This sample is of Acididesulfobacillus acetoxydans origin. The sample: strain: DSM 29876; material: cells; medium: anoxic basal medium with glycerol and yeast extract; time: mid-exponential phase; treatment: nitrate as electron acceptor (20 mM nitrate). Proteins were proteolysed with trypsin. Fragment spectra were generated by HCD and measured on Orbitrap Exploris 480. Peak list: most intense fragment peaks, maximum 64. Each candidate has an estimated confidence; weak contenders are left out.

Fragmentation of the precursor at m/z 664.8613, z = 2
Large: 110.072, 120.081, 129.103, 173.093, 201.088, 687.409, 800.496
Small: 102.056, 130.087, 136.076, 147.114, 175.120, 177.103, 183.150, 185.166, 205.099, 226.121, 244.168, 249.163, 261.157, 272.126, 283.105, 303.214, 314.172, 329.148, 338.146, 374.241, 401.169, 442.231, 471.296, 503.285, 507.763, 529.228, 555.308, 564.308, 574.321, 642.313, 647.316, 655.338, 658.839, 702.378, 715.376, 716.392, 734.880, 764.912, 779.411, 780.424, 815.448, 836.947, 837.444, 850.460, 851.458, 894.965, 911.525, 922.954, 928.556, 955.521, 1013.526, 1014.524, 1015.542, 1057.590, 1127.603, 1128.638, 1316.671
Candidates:
- AEAEQIIAELNK [99%]
Mods: none | Calculated mass: 1327.6983 Da | Precursor mass error: +7.3 ppm | Intensity explained: 46% | Neutral mass: 1327.708 Da
Annotated peaks:
| m/z | ion |
|---|---|
| 147.114 | y1 |
| 261.157 | y2 |
| 374.241 | y3 |
| 503.285 | y4 |
| 574.321 | y5 |
| 687.409 | y6 |
| 800.496 | y7 |
| 928.556 | y8 |
| 1057.590 | y9 |
| 1128.638 | y10 |
| 201.088 | b2 |
| 272.126 | b3 |
| 401.169 | b4 |
| 529.228 | b5 |
| 642.313 | b6 |
| 129.103 | y1-H2O |
| 130.087 | y1-NH3 |
| 911.525 | y8-NH3 |
| 173.093 | a2 |
| 314.172 | int(IAE) |
| 329.148 | int(AEQ) |
| 442.231 | int(AEQI) |
| 102.056 | immonium E |